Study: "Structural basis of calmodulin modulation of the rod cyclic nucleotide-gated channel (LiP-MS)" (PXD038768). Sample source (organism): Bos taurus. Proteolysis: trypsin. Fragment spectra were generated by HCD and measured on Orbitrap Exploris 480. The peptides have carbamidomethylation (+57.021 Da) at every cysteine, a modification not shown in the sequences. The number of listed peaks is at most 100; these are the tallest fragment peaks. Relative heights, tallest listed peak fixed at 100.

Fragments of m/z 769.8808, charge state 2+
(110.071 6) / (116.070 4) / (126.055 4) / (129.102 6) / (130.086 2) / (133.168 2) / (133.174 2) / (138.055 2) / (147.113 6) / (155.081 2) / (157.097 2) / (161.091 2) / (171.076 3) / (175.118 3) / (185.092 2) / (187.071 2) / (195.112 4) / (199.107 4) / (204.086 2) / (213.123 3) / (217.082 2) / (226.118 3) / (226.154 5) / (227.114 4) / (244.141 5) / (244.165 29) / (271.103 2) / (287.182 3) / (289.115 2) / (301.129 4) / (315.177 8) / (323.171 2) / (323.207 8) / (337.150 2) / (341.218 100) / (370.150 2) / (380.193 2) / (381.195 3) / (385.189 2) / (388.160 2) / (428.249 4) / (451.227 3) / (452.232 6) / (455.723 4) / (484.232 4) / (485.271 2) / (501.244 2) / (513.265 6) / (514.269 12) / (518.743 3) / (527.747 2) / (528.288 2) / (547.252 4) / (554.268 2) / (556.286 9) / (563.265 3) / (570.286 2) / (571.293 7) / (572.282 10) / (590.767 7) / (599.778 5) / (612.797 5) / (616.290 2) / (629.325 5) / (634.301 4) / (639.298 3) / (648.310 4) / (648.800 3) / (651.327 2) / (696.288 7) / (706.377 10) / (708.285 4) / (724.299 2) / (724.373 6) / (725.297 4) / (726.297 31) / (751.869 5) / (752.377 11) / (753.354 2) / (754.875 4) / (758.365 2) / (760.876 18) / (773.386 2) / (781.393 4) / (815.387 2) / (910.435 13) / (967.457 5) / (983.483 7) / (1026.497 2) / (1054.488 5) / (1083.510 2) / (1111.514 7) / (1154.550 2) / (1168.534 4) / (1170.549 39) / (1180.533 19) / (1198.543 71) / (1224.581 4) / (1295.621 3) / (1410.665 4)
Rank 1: SRAPGSPAGEGSGSPPK
Certainty: secure
Other possibilities: none
Modified residues: none
Calculated mass: 1537.7485 Da
Bond coverage: 12 of 16
Order not shown by the fragments: S1-R2, P4-S6, P7-A8
Marked peaks: 129.102 -> y1-H2O, 130.086 -> y1-NH3, 147.113 -> y1, 155.081 -> internal PG, 157.097 -> internal SP-CO, 185.092 -> internal SP, 187.071 -> internal GE, 195.112 -> internal PP, 226.118 -> internal APG, 226.154 -> y2-H2O, 227.114 -> b2-NH3, 244.141 -> b2, 244.165 -> y2, 287.182 -> a3, 289.115 -> internal GSGS, 315.177 -> b3, 323.207 -> y3-H2O, 341.218 -> y3, 428.249 -> y4, 455.723 -> b10^2, 484.232 -> b11^2, 485.271 -> y5, 518.743 -> b12-H2O^2, 527.747 -> b12^2, 528.288 -> a6, 547.252 -> b13-H2O^2, 556.286 -> b6, 590.767 -> b14-H2O^2, 599.778 -> b14^2, 612.797 -> y14^2, 629.325 -> y7, 639.298 -> b15-H2O^2, 724.373 -> b8, 758.365 -> y8, 760.876 -> precursor-H2O^2, 781.393 -> b9, 815.387 -> y9, 910.435 -> b10, 967.457 -> b11, 983.483 -> y11, 1026.497 -> a12, 1054.488 -> b12, 1083.510 -> a13, 1111.514 -> b13, 1170.549 -> a14, 1180.533 -> b14-H2O, 1198.543 -> b14, 1224.581 -> y14